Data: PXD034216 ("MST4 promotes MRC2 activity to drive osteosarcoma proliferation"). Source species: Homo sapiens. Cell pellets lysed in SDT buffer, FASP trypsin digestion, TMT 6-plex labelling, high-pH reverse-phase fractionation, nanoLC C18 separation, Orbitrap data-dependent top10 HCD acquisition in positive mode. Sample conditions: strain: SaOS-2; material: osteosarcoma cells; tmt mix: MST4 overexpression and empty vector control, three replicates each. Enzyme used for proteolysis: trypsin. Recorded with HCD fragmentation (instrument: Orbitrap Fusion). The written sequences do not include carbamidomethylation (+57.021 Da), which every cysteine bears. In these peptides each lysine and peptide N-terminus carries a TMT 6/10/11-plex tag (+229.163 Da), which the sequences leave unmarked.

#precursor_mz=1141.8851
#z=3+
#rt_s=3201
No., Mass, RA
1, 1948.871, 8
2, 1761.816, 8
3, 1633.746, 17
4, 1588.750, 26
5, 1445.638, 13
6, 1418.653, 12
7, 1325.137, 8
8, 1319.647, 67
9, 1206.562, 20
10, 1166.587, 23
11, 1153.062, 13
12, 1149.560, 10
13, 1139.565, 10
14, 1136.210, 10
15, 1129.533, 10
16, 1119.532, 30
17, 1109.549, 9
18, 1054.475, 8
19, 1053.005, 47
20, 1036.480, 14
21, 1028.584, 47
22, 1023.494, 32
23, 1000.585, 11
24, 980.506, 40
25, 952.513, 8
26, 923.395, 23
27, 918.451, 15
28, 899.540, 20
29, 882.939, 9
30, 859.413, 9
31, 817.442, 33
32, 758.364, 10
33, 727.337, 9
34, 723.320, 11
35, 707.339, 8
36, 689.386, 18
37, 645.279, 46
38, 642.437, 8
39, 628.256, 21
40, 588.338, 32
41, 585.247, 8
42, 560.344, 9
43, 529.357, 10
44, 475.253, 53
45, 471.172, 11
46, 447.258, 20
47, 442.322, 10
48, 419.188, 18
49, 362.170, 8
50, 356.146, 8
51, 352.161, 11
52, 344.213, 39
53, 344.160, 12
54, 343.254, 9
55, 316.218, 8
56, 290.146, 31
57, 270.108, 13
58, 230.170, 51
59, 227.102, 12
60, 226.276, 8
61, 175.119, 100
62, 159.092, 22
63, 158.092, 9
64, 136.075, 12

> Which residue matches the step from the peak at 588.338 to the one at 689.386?
The distance between the peaks is 101.048, which fits the residue mass of threonine (T), 101.048.

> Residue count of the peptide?
Peptide length = 27 residues.

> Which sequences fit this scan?
NMITQYWPDRETAPGDISPYTIPEEDR, very strong, 99%

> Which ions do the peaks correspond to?
Imm-Y 136.075
y1-NH3 158.092
Imm-W 159.092
y1 175.119
PE internal 227.102
whole tag 230.170
PGD internal 270.108
y2 290.146
a1 316.218
PYT-H2O internal 344.160
b1 344.213
PEE internal 356.146
PYT internal 362.170
y3 419.188
a2 447.258
PEED internal 471.172
b2 475.253
a3 560.344
b3 588.338
y5-NH3 628.256
y5 645.279
b4 689.386
y6 758.364
b5 817.442
y7 859.413
b12++ 882.939
b13++ 918.451
a6 952.513
b6 980.506
y18++ 1023.494
b16++ 1053.005
b17++ 1109.549
y9 1119.532
y20++ 1129.533
precursor-NH3+++ 1136.210
b7-NH3 1149.560
b18++ 1153.062
b7 1166.587
y10 1206.562
y11 1319.647
b21-NH3++ 1325.137
y24++ 1418.653
y14 1588.750

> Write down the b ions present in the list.
b1, b2, b3, b4, b5, b6, b7, b12, b13, b16, b17 and b18.

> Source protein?
Importin-7 (IPO7, O95373), residues 62 to 88.

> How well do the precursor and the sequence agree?
The calculated m/z equals 1141.8837; accordingly, the error equals +1.3 ppm.

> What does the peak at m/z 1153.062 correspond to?
The ion at m/z 1153.062 is b18++, corresponding to the first 18 residues (NMITQYWPDRETAPGDIS), charge 2+.